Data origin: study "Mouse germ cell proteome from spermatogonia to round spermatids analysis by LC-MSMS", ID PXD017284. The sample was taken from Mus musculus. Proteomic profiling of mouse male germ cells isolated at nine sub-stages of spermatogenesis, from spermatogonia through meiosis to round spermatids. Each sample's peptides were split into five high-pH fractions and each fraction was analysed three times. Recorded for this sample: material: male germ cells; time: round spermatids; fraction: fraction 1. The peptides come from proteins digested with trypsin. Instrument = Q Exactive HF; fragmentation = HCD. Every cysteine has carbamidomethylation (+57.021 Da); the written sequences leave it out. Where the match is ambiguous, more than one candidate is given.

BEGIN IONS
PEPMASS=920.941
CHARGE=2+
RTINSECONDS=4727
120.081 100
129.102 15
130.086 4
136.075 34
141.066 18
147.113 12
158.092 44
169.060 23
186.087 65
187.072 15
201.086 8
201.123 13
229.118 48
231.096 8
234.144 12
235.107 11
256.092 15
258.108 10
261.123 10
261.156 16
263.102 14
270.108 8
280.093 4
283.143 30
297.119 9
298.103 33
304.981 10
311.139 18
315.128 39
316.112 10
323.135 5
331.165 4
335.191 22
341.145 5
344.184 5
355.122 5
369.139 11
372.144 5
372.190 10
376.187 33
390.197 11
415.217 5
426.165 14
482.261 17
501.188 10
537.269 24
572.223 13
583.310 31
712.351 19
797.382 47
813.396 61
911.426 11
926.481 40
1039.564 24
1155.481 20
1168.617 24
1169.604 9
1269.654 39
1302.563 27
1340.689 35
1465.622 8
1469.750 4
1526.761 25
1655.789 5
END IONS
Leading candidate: NAEGEATELITETFTSK
Confidence: high, 99%
Mods: none; Molecular formula: C78H125N19O32; Cleavages seen: 15 of 16; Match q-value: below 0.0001; From protein: General transcription and DNA repair factor IIH helicase/translocase subunit XPB (Ercc3, P49135); Position in protein: 201-217; Taxon: Mus musculus; Neutral mass: 1839.867 Da; Order not fixed by the main ion series: N1-A2
Peak assignments: imm F 120.081, b(2) 186.087, y(7) 813.396, a(2) 158.092, y(8) 926.481, b(3) 315.128, y(11) 1269.654, y(12) 1340.689, b(3)-NH3 298.103, y(5) 583.310, y(14) 1526.761, y(9) 1039.564, y(10) 1168.617, b(2)-NH3 169.060, y(3) 335.191, y(6) 712.351, y(4) 482.261, EG internal 187.072, y(1)-H2O 129.102, b(6) 572.223, y(2) 234.144, y(1) 147.113, AEG internal 258.108, b(5) 501.188, EGE internal 316.112, b(3)-H2O 297.119, TE internal 231.096, AE internal 201.086, TEL internal 344.184, b(4) 372.144, y(15) 1655.789, b(4)-NH3 355.122, ATEL internal 415.217, y(13) 1469.750, y(1)-NH3 130.086
Likely interfering peptide: IDFYFDENPYFENK (2+), giving b(2) 229.118, y(2) 261.156, b(3) 376.187, y(3) 390.197, y(4) 537.269, y(6) 797.382, y(7) 911.426, y(10) 1302.563, y(11) 1465.622